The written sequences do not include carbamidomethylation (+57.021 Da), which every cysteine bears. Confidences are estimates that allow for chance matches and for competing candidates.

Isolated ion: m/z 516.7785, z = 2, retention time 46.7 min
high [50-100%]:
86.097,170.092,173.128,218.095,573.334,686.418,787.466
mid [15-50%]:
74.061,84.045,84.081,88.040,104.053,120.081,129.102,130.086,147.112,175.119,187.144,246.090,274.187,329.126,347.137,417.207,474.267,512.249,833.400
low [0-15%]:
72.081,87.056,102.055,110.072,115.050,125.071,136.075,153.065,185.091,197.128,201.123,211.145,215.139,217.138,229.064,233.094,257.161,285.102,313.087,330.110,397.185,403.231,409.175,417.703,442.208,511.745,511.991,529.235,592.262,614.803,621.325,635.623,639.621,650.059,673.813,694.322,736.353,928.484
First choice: NMTLVAEVR
Probability correct: 99%
Calculated monoisotopic mass: 1031.5434 Da; Error: -0.9 ppm; Intensity explained: 56%; Backbone bonds with an ion: 7 of 8; Protein: ATP-dependent RNA helicase DHX33 (DHX33, Q9H6R0); Residues: 588-596; Protein's organism: Homo sapiens; Measured neutral mass: 1031.542 Da; Order not fixed by the main ion series: N1-M2
Interpreted peaks: 175.119 is y1 | 274.187 is y2 | 403.231 is y3 | 474.267 is y4 | 573.334 is y5 | 686.418 is y6 | 787.466 is y7 | 246.090 is b2 | 347.137 is b3 | 257.161 is y2-17 | 229.064 is b2-17 | 329.126 is b3-18 | 330.110 is b3-17 | 442.208 is b4-18 | 87.056 is a1 | 218.095 is a2 | 187.144 is TL-28 internal | 197.128 is TL-18 internal | 215.139 is TL internal | 233.094 is MT internal | 72.081 is imm(V) | 74.061 is imm(T) | 84.045 is imm(E-18) | 86.097 is imm(L/I) | 102.055 is imm(E) | 104.053 is imm(M)

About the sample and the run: The sample comes from Homo sapiens. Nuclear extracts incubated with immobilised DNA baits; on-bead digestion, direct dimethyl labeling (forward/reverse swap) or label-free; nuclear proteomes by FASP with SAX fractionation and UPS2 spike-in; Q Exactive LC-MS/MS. Conditions of this sample: method: label-free. The sample was digested using trypsin. Precursors were fragmented using HCD.